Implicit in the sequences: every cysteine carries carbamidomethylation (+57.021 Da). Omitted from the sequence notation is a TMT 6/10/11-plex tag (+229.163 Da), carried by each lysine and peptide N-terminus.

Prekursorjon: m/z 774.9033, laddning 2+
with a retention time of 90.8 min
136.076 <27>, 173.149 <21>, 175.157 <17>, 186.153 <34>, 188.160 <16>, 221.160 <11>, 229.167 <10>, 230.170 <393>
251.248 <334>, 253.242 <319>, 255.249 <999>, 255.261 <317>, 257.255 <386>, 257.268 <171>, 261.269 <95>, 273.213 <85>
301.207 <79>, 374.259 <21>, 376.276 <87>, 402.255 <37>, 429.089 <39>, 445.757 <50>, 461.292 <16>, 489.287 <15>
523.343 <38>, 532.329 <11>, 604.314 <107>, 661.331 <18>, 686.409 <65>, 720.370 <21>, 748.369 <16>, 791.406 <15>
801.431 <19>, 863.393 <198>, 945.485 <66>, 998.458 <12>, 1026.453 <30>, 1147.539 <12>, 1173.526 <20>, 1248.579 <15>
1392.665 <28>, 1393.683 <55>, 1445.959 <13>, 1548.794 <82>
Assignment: ATSDGSDYFK
Confidence: near certain
Theoretical neutral mass: 1547.7873 Da; Precursor error: +3.0 ppm; Matched intensity: 33%; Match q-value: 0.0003; Protein: Transmembrane protein 254 (A0A3Q2DRS1); Location: 2-11; Protein's organism: Cyprinodon variegatus; Neutral mass: 1547.792 Da; Order taken from the database: none
Annotated peaks: 230.17 whole tag, 863.39 b7, 604.31 b4, 376.28 y1, 273.21 a1, 1548.79 precursor, 301.21 b1, 945.49 y6, 686.41 y3, 523.34 y2, 402.26 b2, 1026.45 b8, 136.08 imm(Y), 720.37 a6, 374.26 a2, 1173.53 b9, 801.43 y4, 661.33 b5, 461.29 a3, 748.37 b6, 1248.58 y9, 489.29 b3, 998.46 a8, 1147.54 y8

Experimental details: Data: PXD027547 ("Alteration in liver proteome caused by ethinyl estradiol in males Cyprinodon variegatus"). Source organism: Cyprinodon variegatus. Sample details: run type: fraction series; material: liver; sex: male; TMT mix: 5 ethinyl estradiol 100 ng/L pools and 5 solvent control (DMSO) pools; time: 7 days exposure. The peptides come from proteins digested with trypsin. MS used: LTQ Orbitrap Elite.